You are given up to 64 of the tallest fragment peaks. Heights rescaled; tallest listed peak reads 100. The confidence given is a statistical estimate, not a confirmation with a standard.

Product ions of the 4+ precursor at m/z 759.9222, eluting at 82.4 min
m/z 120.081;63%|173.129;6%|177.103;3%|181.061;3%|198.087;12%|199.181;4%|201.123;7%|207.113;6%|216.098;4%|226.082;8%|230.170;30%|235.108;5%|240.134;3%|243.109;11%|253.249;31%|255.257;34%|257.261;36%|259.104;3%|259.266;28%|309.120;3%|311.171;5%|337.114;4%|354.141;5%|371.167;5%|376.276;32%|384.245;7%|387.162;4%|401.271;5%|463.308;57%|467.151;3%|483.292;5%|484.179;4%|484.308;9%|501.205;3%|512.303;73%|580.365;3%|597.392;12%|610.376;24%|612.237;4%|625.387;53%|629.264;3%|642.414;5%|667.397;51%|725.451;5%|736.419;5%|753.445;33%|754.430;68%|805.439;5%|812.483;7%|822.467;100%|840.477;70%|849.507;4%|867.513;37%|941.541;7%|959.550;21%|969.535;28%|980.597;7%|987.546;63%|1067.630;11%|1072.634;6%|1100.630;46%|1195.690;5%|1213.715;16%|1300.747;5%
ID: (tmt)-PGQIQSFLLSGNQNQQSILSGFSK(tmt), low, 50% / (tmt)-PGQLQSFLLSGNQNQQSILSGFSK(tmt), low, 50%
The sequence fits with Ile and with Leu.
Peak annotations for the first candidate:
m/z 120.081;63% [imm F]|173.129;6% [int(LS-CO)]|177.103;3% [?]|181.061;3% [?]|198.087;12% [int(QS-H2O)]|199.181;4% [?]|201.123;7% [int(LS)]|207.113;6% [int(SF-CO)]|216.098;4% [int(QS)]|226.082;8% [?]|230.170;30% [whole tag]|235.108;5% [int(SF)]|240.134;3% [?]|243.109;11% [int(NQ)]|253.249;31% [?]|255.257;34% [?]|257.261;36% [?]|259.104;3% [int(SGN)]|259.266;28% [?]|309.120;3% [?]|311.171;5% [?]|337.114;4% [?]|354.141;5% [?]|371.167;5% [int(QNQ)]|376.276;32% [y1]|384.245;7% [b2]|387.162;4% [int(SGNQ)]|401.271;5% [?]|463.308;57% [y2]|467.151;3% [?]|483.292;5% [?]|484.179;4% [?]|484.308;9% [a3]|501.205;3% [?]|512.303;73% [b3]|580.365;3% [?]|597.392;12% [a4]|610.376;24% [y3]|612.237;4% [?]|625.387;53% [b4]|629.264;3% [?]|642.414;5% [?]|667.397;51% [y4]|725.451;5% [a5]|736.419;5% [b5-NH3]|753.445;33% [b5]|754.430;68% [y5]|805.439;5% [?]|812.483;7% [a6]|822.467;100% [b6-H2O]|840.477;70% [b6]|849.507;4% [y6-H2O]|867.513;37% [y6]|941.541;7% [?]|959.550;21% [a7]|969.535;28% [b7-H2O]|980.597;7% [y7]|987.546;63% [b7]|1067.630;11% [y8]|1072.634;6% [a8]|1100.630;46% [b8]|1195.690;5% [y9]|1213.715;16% [b9]|1300.747;5% [b10]

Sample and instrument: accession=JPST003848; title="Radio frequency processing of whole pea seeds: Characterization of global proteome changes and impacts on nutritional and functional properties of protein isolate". Origin (species): Lathyrus oleraceus subsp. oleraceus. The sample: material: seed protein isolate. Digestion was done with trypsin. Instrument | Q Exactive.